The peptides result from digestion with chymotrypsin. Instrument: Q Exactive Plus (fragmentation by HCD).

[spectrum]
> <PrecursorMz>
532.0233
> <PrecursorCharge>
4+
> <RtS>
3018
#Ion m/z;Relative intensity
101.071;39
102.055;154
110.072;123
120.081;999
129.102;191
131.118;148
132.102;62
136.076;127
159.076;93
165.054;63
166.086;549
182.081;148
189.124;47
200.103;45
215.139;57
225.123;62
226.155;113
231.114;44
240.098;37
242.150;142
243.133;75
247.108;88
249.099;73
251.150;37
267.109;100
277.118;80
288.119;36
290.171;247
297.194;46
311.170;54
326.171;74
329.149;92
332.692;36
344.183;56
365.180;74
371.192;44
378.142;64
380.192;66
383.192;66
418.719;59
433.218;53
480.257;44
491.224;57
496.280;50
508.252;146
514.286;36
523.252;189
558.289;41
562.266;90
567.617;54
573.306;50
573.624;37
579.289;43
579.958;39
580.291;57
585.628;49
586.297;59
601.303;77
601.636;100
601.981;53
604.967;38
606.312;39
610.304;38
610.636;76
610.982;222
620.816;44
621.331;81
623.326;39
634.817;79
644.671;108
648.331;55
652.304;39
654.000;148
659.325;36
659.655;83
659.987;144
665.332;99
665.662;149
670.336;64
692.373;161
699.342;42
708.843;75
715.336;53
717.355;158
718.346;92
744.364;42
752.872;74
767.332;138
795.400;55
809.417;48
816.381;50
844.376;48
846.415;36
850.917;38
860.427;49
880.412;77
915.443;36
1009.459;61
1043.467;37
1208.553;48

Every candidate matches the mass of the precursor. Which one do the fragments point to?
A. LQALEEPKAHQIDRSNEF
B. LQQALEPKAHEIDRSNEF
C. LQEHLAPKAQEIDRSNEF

Pick C, LQEHLAPKAQEIDRSNEF. Matches among the b and y ions: 9 for A, 9 for B and 19 for C.

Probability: 99%
Annotated peaks: 101.07 imm Q | 102.06 imm E | 110.07 imm H | 120.08 imm F | 166.09 y1 | 200.10 int(AQ) | 215.14 int(EI-CO) | 225.12 b2-NH3 | 226.16 int(PK) | 242.15 b2 | 243.13 int(EI) | 249.10 int(EH-H2O) | 251.15 int(HL) | 267.11 int(EH) | 277.12 y2-H2O | 297.19 int(APK) | 311.17 b5^2 | 371.19 b3 | 380.19 int(EHL) | 480.26 a4 | 491.22 b4-NH3 | 508.25 b4 | 585.63 y15^3 | 610.98 b16^3 | 621.33 b5 | 623.33 b11^2 | 652.30 y5 | 654.00 b17^3 | 692.37 b6 | 708.84 y12-NH3^2 | 717.36 y12^2 | 744.36 y13-NH3^2 | 752.87 y13^2 | 767.33 y6 | 809.42 y14^2 | 880.41 y7 | 1009.46 y8 | 1208.55 y10